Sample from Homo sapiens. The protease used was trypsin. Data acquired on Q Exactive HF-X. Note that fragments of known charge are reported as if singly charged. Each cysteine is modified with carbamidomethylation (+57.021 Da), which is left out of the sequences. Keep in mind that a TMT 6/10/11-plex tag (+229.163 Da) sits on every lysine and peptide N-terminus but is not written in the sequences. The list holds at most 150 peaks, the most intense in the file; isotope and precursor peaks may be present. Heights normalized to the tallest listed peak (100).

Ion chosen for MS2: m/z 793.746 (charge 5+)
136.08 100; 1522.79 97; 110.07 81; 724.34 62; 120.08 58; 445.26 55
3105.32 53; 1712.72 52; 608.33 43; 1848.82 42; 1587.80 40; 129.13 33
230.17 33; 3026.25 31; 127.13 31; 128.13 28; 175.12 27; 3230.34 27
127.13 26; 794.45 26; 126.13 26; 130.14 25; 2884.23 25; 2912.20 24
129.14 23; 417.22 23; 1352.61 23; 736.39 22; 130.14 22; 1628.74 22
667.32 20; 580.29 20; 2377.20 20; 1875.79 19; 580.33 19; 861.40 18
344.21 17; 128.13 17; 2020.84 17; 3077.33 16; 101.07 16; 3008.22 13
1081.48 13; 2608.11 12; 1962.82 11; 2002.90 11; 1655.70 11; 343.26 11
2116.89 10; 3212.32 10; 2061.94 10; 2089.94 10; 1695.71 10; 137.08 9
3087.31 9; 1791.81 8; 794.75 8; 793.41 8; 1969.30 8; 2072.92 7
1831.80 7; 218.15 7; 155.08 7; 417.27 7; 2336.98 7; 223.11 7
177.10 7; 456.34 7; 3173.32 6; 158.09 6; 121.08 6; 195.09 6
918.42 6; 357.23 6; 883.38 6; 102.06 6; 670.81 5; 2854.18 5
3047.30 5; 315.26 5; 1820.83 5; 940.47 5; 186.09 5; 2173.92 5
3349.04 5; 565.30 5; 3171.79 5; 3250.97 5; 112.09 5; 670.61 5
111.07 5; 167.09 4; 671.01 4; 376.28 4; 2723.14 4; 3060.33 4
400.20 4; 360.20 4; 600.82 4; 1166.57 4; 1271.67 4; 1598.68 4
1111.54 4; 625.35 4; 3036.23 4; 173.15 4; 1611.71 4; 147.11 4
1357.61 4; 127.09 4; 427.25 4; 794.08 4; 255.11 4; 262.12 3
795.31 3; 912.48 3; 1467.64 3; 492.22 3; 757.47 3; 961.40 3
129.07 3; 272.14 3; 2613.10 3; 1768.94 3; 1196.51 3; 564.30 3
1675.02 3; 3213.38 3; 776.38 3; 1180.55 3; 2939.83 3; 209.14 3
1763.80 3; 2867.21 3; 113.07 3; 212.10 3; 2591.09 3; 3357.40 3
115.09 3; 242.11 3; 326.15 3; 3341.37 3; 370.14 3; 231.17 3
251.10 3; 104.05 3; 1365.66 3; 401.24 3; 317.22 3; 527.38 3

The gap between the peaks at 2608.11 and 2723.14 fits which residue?
The observed gap, 115.03, agrees with the residue mass of aspartate (D), 115.03.

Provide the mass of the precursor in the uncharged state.
Using (m/z − 1.00728) × 5, the mass is 3963.694 Da.

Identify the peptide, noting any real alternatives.
NTYQGFNGMDRDYGPGSYGGMDRDYGHGSYGGQR (firm, 99%)

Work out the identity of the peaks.
Y immonium (136.08), H immonium (110.07), y7 (724.34), F immonium (120.08), b2 (445.26), y16 (1712.72), b3 (608.33), b14 (1848.82), reporter (129.13), tag ion (230.17), reporter (127.13), reporter (128.13), y1 (175.12), reporter (127.13), reporter (126.13), reporter (130.14), b24 (2884.23), reporter (129.14), y4 (417.22), y12 (1352.61), b4 (736.39), reporter (130.14), b12 (1628.74), y6 (667.32), y5 (580.29), y17 (1875.79), a3 (580.33), y8 (861.40), b1 (344.21), reporter (128.13), Q immonium (101.07), y28-NH3 (3008.22), y10 (1081.48), y24 (2608.11), y18 (1962.82), b16 (2002.90), y15 (1655.70), y20 (2116.89), y30-NH3 (3212.32), a17 (2061.94), b17 (2089.94), y16-NH3 (1695.71), Y immonium isotope (137.08), b26-NH3 (3087.31), b13 (1791.81), b17-NH3 (2072.92), int. GP (155.08), a2 (417.27), y22 (2336.98), int. SY-CO (223.11), y1-NH3 (158.09), F immonium isotope (121.08), int. GH (195.09), y9 (918.42), y26 (2854.18), b25 (3047.30), a14 (1820.83), b6 (940.47), int. QG (186.09), y21 (2173.92), R-NH3 immonium (112.09), H immonium isotope (111.07), int. GH-CO (167.09), y25 (2723.14), y4-NH3 (400.20), y3 (360.20), y14 (1598.68), b8 (1111.54), b12-NH3 (1611.71), b10 (1357.61), int. GP-CO (127.09), b2-H2O (427.25), int. FN (262.12), a6 (912.48), y13 (1467.64), int. RDYG (492.22), int. DR (272.14), b22 (2613.10), y11 (1196.51), b5-NH3 (776.38), a13 (1763.80), b24-NH3 (2867.21), int. GPG (212.10), y24-NH3 (2591.09), y31 (3357.40), int. PGS (242.11), tag ion isotope (231.17), int. SY (251.10), M immonium (104.05)

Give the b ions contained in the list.
b1, b2, b3, b4, b6, b8, b10, b12, b13, b14, b16, b17, b22, b24 and b25.

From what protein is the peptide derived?
DBIRD complex subunit ZNF326 (ZNF326, Q5BKZ1), residues 14 to 47.